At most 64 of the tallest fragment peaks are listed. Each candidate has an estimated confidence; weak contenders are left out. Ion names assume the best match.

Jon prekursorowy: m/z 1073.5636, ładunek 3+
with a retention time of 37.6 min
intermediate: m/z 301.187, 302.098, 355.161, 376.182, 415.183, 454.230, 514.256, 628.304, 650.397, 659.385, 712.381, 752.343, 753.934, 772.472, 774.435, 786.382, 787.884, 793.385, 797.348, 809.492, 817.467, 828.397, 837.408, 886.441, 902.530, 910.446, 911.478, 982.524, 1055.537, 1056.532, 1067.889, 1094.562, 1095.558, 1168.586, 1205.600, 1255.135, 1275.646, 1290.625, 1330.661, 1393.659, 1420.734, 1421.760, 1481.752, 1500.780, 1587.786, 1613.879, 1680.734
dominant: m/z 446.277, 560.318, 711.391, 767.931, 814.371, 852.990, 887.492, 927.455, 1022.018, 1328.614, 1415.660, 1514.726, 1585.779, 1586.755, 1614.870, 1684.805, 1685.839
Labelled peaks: PEQ internal at 355.161; y3 at 376.182; PEQV internal at 454.230; b13++ at 711.391; b14++ at 767.931; y7 at 774.435; y15++ at 793.385; b7 at 809.492; b15++ at 817.467; b16++ at 852.990; b17++ at 902.530; y8 at 911.478; y9 at 982.524; precursor-NH3+++ at 1067.889; y10-NH3 at 1094.562; y10-NH3 13C at 1095.558; y11 at 1168.586; y23++ at 1205.600; y24++ at 1255.135; y12 at 1328.614; y13 at 1415.660; b13 at 1421.760; y28++ at 1481.752; y14 at 1514.726; y15 at 1585.779; y16 at 1684.805
Putative peptide: KKPEQVVALDAQNIVAVSC[Carbamidomethyl]GEAHTLALNDK (prob. 0.90)
PTMs: carbamidomethylation on C19; Formula: C138H232N40O46S; Intensity explained: 42%; Backbone bonds with an ion: 14 of 29; Source protein: Probable E3 ubiquitin-protein ligase HERC4 (HERC4, Q5GLZ8); Position in protein: 73-102; Species: Homo sapiens; Neutral mass: 3217.669 Da

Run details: The material is from Homo sapiens. The spectra were recorded with HCD fragmentation.